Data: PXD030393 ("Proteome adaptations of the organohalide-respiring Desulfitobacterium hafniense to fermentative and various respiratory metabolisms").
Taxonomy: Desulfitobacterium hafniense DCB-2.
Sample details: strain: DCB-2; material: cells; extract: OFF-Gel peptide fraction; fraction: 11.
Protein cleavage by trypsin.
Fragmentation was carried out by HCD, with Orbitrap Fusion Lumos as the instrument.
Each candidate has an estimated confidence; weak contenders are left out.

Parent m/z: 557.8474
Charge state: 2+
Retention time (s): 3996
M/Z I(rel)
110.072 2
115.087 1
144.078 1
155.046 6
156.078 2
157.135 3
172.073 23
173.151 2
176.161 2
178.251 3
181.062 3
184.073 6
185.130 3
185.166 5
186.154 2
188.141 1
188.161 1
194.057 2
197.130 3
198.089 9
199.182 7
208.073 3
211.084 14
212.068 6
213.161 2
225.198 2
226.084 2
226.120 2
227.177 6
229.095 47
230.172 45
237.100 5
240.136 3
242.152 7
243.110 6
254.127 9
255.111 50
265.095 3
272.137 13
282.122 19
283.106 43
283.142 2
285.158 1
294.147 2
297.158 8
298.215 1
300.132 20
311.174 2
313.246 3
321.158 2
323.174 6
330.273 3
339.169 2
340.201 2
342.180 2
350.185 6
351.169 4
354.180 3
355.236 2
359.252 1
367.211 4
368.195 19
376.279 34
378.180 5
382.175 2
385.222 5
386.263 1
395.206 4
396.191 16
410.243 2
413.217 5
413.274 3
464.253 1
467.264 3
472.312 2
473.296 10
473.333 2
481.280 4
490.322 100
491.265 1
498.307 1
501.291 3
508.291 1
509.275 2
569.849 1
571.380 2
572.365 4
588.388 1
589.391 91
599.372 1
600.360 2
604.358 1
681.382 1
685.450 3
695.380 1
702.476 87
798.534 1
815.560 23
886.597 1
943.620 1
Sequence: GNGAILVNK(tmt) (99%)
Modifications: a TMT 6/10/11-plex tag on K9
Monoisotopic mass: 1113.6709 Da
Precursor mass error: +8.4 ppm
Share of listed intensity explained: 75%
Backbone bonds with an ion: 7 of 8
Taxon: Desulfitobacterium hafniense
Fragment annotation: y1 (376.279), y2 (490.322), y3 (589.391), y4 (702.476), y5 (815.560), y6 (886.597), y7 (943.620), y7^2+ (472.312), b2 (172.073), b3 (229.095), b4 (300.132), b5 (413.217), y1-NH3 (359.252), y2-NH3 (473.296), y3-H2O (571.380), y3-NH3 (572.365), y4-NH3 (685.450), y5-NH3 (798.534), b2-NH3 (155.046), b3-H2O (211.084), b3-NH3 (212.068), b4-H2O (282.122), b4-NH3 (283.106), b5-H2O (395.206), b5-NH3 (396.191), b6-H2O (508.291), b6-NH3 (509.275), a2 (144.078), a4 (272.137), a5 (385.222), AI-CO internal (157.135), AI internal (185.130), LV-CO internal (185.166), IL-CO internal (199.182), LV internal (213.161), IL internal (227.177), GAI internal (242.152), NGA internal (243.110), AIL internal (298.215), GAIL internal (355.236), cleaved tag (230.172)